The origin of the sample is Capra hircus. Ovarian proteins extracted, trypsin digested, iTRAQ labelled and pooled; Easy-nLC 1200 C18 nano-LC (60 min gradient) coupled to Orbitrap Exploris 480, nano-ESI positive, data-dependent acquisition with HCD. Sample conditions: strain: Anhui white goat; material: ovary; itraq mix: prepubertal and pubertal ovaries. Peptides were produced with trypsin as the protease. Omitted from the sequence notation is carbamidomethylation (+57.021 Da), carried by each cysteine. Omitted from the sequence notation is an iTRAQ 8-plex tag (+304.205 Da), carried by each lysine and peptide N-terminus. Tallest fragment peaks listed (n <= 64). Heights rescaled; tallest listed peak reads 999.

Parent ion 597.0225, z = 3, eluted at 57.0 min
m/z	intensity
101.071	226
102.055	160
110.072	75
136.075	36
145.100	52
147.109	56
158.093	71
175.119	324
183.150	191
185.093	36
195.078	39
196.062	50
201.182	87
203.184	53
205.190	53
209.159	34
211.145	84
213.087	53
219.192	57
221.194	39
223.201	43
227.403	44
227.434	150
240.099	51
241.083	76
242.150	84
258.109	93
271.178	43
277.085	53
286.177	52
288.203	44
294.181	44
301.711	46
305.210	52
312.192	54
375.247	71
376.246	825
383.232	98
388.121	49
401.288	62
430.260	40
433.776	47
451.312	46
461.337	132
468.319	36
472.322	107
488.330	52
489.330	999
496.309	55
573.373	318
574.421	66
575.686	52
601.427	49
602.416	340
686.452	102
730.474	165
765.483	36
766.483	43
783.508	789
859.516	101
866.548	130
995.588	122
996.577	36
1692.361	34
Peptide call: ALLQEM[Oxidation]PLTALLR
Probability correct: 99%
Molecular formula: C73[13C]7H141N20[15N]O22S
Theoretical neutral mass: 1788.0486 Da
Precursor error: -1.6 ppm
Intensity explained: 78%
Bond coverage: 12 of 12
Neutral mass: 1788.046 Da
Stretches of unproven order: none
Fragment matches: 175.119 y1, 288.203 y2, 401.288 y3, 472.322 y4, 573.373 y5, 686.452 y6, 783.508 y7, 376.246 b1, 489.330 b2, 602.416 b3, 730.474 b4, 859.516 b5, 158.093 y1-NH3, 271.178 y2-NH3, 766.483 y7-NH3, 866.548 y8-CH4SO, 995.588 y9-CH4SO, 461.337 a2, 574.421 a3, 575.686 parent-CH4SO^3+, 183.150 int(PL-CO), 211.145 int(PL), 240.099 int(QE-H2O), 242.150 int(LQ), 258.109 int(QE), 277.085 int(EM[Oxidation]), 286.177 int(LTA), 294.181 int(PLT-H2O), 312.192 int(PLT), 496.309 int(PLTAL), 101.071 immonium Q, 102.055 immonium E, 305.210 intact tag